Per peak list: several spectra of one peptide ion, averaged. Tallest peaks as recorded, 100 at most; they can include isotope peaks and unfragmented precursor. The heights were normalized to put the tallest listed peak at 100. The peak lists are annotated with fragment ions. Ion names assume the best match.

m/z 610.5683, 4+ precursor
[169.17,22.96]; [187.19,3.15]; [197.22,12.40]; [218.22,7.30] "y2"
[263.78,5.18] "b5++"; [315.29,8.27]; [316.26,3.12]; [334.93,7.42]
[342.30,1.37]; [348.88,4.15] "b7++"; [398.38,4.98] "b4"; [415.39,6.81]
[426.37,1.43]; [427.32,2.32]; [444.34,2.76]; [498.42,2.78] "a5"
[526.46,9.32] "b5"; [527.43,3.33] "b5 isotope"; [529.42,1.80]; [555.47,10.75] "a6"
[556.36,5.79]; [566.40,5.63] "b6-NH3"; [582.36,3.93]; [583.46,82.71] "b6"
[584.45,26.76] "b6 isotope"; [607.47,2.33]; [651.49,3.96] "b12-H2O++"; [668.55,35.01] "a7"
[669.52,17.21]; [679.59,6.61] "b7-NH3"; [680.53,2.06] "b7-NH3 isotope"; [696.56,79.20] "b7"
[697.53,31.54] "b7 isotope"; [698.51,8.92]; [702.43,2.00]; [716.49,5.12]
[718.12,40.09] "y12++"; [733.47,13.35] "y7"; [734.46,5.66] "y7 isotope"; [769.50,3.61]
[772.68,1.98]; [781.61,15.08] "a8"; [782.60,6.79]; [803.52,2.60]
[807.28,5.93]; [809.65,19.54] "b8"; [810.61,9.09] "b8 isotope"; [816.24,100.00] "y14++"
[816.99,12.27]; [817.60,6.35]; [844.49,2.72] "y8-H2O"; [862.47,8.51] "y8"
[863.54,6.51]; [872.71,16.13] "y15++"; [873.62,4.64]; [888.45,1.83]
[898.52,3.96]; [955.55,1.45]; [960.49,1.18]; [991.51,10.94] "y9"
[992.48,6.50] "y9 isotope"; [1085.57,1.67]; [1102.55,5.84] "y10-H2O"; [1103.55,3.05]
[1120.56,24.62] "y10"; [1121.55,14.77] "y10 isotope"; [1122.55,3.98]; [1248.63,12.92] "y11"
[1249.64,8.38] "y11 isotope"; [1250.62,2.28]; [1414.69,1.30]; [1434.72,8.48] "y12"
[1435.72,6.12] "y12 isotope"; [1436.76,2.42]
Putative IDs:
1. RLAGQGILPVWKEEEGEEEAAK - almost certain
PTMs: none
Formula: C107H171N29O36
Calculated monoisotopic mass: 2438.2442 Da
Bonds covered: 12 of 21
Order not shown by the fragments: R1-G4, P9-V10, G16-A20, A21-K22

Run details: Source species: Zea mays. Note that fragmentation was by HCD. Expect fragment mass errors of up to 0.5 m/z.